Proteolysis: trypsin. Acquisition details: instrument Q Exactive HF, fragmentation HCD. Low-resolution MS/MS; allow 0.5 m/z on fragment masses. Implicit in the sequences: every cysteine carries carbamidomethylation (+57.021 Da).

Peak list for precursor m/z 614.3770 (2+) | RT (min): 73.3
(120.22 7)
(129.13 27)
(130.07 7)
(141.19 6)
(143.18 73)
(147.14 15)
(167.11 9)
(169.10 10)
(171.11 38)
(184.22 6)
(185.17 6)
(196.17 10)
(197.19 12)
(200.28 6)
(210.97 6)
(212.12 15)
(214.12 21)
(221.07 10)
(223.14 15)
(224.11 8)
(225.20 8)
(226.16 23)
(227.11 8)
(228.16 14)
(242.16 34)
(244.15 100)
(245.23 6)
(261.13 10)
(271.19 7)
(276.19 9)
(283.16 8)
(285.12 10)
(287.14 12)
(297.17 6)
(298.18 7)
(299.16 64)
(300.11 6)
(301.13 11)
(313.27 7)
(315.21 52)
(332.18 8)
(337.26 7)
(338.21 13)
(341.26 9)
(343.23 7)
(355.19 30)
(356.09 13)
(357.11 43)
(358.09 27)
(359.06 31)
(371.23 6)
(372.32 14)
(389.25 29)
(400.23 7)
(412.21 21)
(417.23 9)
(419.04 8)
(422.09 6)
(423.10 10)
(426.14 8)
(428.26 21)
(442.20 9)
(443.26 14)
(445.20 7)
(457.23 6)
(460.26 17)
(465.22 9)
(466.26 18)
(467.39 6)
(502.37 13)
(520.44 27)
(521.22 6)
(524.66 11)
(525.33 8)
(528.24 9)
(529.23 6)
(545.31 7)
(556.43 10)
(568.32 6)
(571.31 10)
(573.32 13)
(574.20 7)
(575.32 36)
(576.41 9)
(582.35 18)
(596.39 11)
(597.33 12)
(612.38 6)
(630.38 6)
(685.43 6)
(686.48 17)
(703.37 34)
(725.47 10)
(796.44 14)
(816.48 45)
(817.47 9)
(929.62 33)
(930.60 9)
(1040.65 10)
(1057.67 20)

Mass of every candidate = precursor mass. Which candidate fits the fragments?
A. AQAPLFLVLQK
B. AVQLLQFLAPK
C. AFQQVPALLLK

B (AVQLLQFLAPK). b and y ions that find a matching peak: 4 for A, 15 for B and 2 for C.

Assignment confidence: 99%
Peak identities: 244.15 y2; 143.18 a2; 299.16 b3; 315.21 y3; 816.48 y7; 171.11 b2; 575.32 y5; 703.37 y6; 929.62 y8; 129.13 y1-H2O; 226.16 y2-H2O; 412.21 b4; 428.26 y4; 1057.67 y9; 147.14 y1; 1040.65 y9-NH3; 576.41 y5 isotope; 817.47 y7 isotope; 930.60 y8 isotope; 525.33 b5; 120.22 immonium F; 271.19 a3; 298.18 y3-NH3; 297.17 y3-H2O; 685.43 y6-H2O